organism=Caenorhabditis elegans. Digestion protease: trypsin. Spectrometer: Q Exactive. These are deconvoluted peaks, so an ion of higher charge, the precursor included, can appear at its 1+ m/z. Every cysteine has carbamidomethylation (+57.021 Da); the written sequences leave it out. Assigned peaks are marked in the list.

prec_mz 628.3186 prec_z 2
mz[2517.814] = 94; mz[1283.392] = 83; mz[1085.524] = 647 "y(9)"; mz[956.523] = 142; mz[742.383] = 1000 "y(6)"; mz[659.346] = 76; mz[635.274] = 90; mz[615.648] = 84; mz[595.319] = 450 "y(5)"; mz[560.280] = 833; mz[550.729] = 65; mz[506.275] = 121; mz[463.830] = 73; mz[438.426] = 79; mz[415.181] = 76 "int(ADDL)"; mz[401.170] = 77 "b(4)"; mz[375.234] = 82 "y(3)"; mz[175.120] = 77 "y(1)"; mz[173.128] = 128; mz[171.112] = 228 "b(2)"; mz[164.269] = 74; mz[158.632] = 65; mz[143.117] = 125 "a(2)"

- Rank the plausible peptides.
  1) VADDLFGYSIR (99%)

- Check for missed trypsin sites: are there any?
  Zero.

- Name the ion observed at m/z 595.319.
  The ion at m/z 595.319 is y(5), corresponding to the last 5 residues (GYSIR), charge 1+.